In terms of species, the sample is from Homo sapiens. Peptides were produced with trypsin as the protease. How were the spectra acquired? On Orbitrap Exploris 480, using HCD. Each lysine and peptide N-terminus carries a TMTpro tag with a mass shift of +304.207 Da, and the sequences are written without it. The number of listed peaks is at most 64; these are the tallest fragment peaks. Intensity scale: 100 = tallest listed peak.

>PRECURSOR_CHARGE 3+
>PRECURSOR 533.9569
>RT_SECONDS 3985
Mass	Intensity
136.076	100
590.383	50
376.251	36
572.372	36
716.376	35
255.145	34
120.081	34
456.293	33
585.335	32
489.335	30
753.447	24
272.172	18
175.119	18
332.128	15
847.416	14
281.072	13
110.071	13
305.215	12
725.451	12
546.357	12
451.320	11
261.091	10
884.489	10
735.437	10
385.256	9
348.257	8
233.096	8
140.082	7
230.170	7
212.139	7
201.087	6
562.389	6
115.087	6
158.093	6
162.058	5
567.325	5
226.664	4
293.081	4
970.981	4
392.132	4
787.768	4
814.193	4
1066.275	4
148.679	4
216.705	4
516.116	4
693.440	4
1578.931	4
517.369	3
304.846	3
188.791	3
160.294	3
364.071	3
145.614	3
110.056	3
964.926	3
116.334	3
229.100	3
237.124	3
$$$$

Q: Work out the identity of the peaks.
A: 175.119 is y1; 272.172 is y2; 385.256 is y3; 456.293 is y4; 585.335 is y5; 716.376 is y6; 847.416 is y7; 376.251 is b1; 489.335 is b2; 590.383 is b3; 753.447 is b4; 884.489 is b5; 158.093 is y1-NH3; 255.145 is y2-NH3; 567.325 is y5-H2O; 572.372 is b3-H2O; 735.437 is b4-H2O; 348.257 is a1; 562.389 is a3; 725.451 is a4; 201.087 is internal EA; 233.096 is internal ME-CO; 261.091 is internal ME; 332.128 is internal MEA; 392.132 is internal MME; 136.076 is imm(Y); 305.215 is tag ion

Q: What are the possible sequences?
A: ALTYMMEALPR (prob. 99%)

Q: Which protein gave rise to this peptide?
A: E3 ubiquitin-protein ligase TRIP12 (TRIP12, Q14669), residues 504 to 514.